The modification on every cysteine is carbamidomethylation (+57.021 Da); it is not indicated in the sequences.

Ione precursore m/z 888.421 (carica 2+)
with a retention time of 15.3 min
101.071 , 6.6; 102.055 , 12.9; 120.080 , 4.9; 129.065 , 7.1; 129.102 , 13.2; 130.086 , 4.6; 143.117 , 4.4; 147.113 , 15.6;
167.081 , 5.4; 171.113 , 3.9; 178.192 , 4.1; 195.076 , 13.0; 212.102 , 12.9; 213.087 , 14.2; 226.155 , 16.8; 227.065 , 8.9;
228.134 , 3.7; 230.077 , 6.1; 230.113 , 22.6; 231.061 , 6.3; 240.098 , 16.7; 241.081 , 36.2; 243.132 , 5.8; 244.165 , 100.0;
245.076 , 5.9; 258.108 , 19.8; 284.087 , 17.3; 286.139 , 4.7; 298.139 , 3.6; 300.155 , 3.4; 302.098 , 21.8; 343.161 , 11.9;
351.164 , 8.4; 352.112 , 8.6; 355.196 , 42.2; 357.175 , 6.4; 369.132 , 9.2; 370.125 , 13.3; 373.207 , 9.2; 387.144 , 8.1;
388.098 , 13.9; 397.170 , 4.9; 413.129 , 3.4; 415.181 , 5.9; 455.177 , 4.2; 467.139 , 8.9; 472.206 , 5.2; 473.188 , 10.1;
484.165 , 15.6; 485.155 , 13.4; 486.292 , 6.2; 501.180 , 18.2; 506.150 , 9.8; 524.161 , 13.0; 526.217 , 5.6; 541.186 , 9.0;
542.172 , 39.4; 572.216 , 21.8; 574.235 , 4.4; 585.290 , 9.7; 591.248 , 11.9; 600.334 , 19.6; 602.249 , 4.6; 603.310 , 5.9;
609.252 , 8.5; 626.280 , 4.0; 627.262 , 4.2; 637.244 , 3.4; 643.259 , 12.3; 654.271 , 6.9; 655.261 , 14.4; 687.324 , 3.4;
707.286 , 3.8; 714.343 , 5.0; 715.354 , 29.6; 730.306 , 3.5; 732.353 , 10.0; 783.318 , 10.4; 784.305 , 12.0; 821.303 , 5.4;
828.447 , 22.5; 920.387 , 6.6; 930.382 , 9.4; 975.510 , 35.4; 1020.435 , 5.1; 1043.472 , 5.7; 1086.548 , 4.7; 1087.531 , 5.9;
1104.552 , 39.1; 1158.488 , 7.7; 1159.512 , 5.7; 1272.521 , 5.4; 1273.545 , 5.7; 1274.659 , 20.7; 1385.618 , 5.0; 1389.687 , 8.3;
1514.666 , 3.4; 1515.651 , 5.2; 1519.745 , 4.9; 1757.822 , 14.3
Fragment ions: 147.113 y1 +K; 244.165 y2 +P; 373.207 y3 +E; 486.292 y4 +L; 600.334 y5 +N; 715.354 y6 +D; 828.447 y7 +L; 975.510 y8 +F; 1104.552 y9 +E; 1274.659 y11 +GL; 1389.687 y12 +D; 258.108 b2 +QE; 129.102 y1-H2O; 130.086 y1-NH3; 226.155 y2-H2O; 355.196 y3-H2O; 1086.548 y9-H2O; 1087.531 y9-NH3; 240.098 b2-H2O; 241.081 b2-NH3; 370.125 b3-NH3; 484.165 b4-H2O; 485.155 b4-NH3; 541.186 b5-H2O; 542.172 b5-NH3; 654.271 b6-H2O; 655.261 b6-NH3; 783.318 b7-H2O; 784.305 b7-NH3; 930.382 b8-H2O; 1043.472 b9-H2O; 1158.488 b10-H2O; 1385.618 b12-H2O; 1514.666 b13-H2O; 1515.651 b13-NH3; 101.071 a1; 230.113 a2; 143.117 int(GL-CO); 171.113 int(GL); 227.065 int(ED-H2O); 228.134 int(NL); 230.077 int(DN); 243.132 int(LE); 245.076 int(ED); 284.087 int(EDG-H2O); 286.139 int(DGL); 300.155 int(GLE); 302.098 int(EDG); 343.161 int(LDN); 357.175 int(NLE); 415.181 int(EDGL); 472.206 int(DNLE); 102.055 immonium E; 120.080 immonium F
Proposed sequence: QEEDGLEFLDNLEPK
P(correct): 0.99
Modified residues: none
Molecular formula: C77H118N18O30
Neutral mass: 1774.827 Da
Residues whose order the peaks leave open: Q1-E2, G5-L6

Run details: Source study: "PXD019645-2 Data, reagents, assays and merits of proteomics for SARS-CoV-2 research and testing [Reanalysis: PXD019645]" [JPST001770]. Protease for the digest: trypsin. The mass spectrometer was Orbitrap Fusion Lumos.